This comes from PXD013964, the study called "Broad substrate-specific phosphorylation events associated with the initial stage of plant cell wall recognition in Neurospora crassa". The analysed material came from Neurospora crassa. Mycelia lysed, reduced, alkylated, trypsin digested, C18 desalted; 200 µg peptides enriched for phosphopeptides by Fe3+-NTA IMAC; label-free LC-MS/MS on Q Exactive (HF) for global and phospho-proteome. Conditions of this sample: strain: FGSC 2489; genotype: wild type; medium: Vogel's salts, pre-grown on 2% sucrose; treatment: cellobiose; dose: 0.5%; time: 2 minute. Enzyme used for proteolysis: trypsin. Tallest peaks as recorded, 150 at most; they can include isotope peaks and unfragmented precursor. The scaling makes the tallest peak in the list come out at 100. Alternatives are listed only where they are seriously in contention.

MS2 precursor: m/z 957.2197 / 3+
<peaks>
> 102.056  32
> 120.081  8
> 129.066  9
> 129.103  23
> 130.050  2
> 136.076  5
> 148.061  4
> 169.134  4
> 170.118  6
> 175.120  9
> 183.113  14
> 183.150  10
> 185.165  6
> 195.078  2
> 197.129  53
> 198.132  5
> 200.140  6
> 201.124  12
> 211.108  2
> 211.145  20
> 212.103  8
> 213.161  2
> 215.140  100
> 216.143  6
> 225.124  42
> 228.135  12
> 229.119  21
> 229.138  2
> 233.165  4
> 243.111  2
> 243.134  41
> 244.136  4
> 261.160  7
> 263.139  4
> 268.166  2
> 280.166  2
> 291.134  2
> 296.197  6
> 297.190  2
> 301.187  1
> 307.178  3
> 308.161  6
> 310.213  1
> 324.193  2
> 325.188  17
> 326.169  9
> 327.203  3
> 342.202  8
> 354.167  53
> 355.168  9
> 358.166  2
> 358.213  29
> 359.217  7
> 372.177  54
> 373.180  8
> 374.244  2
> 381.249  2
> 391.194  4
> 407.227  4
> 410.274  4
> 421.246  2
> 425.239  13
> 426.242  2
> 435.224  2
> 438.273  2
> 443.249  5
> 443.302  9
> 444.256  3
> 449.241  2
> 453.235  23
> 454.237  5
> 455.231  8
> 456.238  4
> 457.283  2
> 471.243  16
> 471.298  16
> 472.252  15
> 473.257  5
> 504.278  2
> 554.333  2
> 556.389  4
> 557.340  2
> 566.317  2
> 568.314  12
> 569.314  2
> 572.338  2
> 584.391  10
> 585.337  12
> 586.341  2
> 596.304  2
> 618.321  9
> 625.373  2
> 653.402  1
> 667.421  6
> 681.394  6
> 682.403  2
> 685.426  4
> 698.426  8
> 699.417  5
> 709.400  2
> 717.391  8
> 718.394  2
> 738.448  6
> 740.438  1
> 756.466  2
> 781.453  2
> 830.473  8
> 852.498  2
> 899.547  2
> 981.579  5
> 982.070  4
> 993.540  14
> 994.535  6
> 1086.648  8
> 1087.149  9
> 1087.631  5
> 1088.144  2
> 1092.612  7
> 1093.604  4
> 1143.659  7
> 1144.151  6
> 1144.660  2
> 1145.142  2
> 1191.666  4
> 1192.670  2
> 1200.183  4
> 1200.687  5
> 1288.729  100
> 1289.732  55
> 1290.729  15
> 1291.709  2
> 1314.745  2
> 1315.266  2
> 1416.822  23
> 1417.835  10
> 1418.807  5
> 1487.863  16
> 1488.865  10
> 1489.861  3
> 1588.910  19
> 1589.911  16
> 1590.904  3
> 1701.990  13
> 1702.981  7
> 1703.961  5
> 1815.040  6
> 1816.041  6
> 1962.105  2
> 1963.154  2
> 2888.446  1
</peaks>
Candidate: EIEVINPLFLLTAKPVVYLVNLSER - 99%
Modifications: none; Formula: C135H221N31O37; Error: +0.3 ppm; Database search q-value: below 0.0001; Source protein: Obg-like ATPase 1 (NCU02044, Q7SF34); Residues: 211-235; Taxon: Neurospora crassa; Observed mass: 2868.637 Da
Explained peaks:
y1 +R	175.120
y3 +SE	391.194
y4 +L	504.278
y5 +N	618.321
y6 +V	717.391
y7 +L	830.473
y8 +Y	993.540
y9 +V	1092.612
y10 +V	1191.666
y11 +P	1288.729
y12 +K	1416.822
y13 +A	1487.863
y14 +T	1588.910
y15 +L	1701.990
y17^2 +FL	981.579
y19^2 +PL	1086.648
y20^2 +N	1143.659
b2 +EI	243.134
b3 +E	372.177
b4 +V	471.243
y7-NH3^2	407.227
b2-H2O	225.124
b3-H2O	354.167
b4-H2O	453.235
b5-H2O	566.317
a1	102.056
a2	215.140
a4	443.249
internal PV-CO	169.134
internal LS-H2O	183.113
internal PL-CO	183.150
internal VI-CO	185.165
internal PV	197.129
internal AK	200.140
internal LS	201.124
internal EV-H2O	211.108
internal PL	211.145
internal NP	212.103
internal VI	213.161
internal IN	228.135
internal EV	229.119
internal LF-CO	233.165
internal LF	261.160
internal VY	263.139
internal PVV	296.197
internal AKP	297.190
internal TAK	301.187
internal IEV-H2O	324.193
internal INP	325.188
internal VIN	327.203
internal IEV	342.202
internal PLF	358.213
internal LFL	374.244
internal INPL	438.273
internal PLFL	471.298
internal NPLF	472.252
internal PLFLLT	685.426
immonium F	120.081
immonium Y	136.076
internal PV iso1	198.132
a2 iso1	216.143
internal IN iso1	229.138
b2 iso1	244.136
b3-H2O iso1	355.168
internal PLF iso1	359.217
b3 iso1	373.180
b4-H2O iso1	454.237
internal NPLF iso1	473.257
y6 iso1	718.394
y8 iso1	994.535
y19^2 iso1	1087.149
y20^2 iso1	1144.151
y20^2 iso2	1144.660
y10 iso1	1192.670
y11 iso1	1289.732
y11 iso2	1290.729
y12 iso1	1417.835
y13 iso1	1488.865
y13 iso2	1489.861
y14 iso1	1589.911
y14 iso2	1590.904
y15 iso1	1702.981